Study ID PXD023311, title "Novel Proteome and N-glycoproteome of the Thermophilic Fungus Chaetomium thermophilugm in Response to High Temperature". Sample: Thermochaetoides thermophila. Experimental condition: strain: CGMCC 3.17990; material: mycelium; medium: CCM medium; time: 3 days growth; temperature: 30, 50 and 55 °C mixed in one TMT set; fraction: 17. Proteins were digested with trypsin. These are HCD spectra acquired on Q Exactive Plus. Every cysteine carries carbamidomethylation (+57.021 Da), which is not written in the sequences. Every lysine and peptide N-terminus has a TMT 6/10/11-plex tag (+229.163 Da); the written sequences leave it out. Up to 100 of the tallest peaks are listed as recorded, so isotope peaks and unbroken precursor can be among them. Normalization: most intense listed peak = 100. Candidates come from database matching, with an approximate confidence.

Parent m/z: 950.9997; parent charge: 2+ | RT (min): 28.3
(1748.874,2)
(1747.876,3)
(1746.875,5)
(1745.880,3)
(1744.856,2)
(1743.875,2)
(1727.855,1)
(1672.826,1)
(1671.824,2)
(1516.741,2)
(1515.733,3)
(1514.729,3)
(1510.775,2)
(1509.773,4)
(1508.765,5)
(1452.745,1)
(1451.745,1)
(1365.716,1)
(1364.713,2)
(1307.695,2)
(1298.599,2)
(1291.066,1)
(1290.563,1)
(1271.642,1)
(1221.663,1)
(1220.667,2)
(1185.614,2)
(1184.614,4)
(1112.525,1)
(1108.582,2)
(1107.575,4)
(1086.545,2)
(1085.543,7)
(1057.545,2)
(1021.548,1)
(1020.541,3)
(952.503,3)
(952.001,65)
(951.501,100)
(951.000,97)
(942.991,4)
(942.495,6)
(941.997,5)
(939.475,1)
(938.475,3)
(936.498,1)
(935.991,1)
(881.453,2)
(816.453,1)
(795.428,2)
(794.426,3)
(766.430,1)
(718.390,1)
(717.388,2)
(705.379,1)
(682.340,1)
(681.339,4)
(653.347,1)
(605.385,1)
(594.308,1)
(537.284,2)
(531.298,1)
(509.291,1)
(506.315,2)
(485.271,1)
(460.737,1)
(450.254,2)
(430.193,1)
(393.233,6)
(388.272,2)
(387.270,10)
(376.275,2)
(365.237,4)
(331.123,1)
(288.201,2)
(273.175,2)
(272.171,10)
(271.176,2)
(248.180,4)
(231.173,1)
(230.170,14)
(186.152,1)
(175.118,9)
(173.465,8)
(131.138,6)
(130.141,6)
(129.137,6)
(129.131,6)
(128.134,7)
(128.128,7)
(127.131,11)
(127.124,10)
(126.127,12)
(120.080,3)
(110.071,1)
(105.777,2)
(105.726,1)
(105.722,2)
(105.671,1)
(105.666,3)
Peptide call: YGSGSLSGFVSQDVLR
Conf.: near certain, 99%
Mass error: -2.4 ppm; Bond coverage: 14 of 15; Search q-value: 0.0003; From protein: Aspartic-type endopeptidase-like protein (CTHT_0016370, G0S288); Protein positions: 147-162; Observed mass: 1899.985 Da; Order not shown by the fragments: Q12-D13
Peaks accounted for:
120.080 → F immonium
126.127 → reporter ion
127.124 → reporter ion
127.131 → reporter ion
128.128 → reporter ion
128.134 → reporter ion
129.131 → reporter ion
129.137 → reporter ion
130.141 → reporter ion
131.138 → reporter ion
175.118 → y1
230.170 → whole tag
231.173 → whole tag iso1
271.176 → y2-NH3
288.201 → y2
331.123 → SQD internal
365.237 → a1
387.270 → y3
388.272 → y3 iso1
393.233 → b1
430.193 → VSQD internal
450.254 → b2
485.271 → y4-NH3
509.291 → a3
537.284 → b3
594.308 → b4
653.347 → a5
681.339 → b5
682.340 → b5 iso1
717.388 → y6
718.390 → y6 iso1
766.430 → a6
794.426 → b6
795.428 → b6 iso1
816.453 → y7
881.453 → b7
938.475 → b8
939.475 → b8 iso1
941.997 → p-H2O(2+)
942.495 → p-H2O(2+) iso1
942.991 → p-H2O(2+) iso2
951.000 → p(2+)
951.501 → p(2+) iso1
952.001 → p(2+) iso2
952.503 → p(2+) iso3
1020.541 → y9
1021.548 → y9 iso1
1057.545 → a9
1085.543 → b9
1086.545 → b9 iso1
1107.575 → y10
1108.582 → y10 iso1
1184.614 → b10
1185.614 → b10 iso1
1220.667 → y11
1221.663 → y11 iso1
1271.642 → b11
1307.695 → y12
1364.713 → y13
1365.716 → y13 iso1
1451.745 → y14
1452.745 → y14 iso1
1508.765 → y15
1509.773 → y15 iso1
1510.775 → y15 iso2
1514.729 → b13
1515.733 → b13 iso1
1516.741 → b13 iso2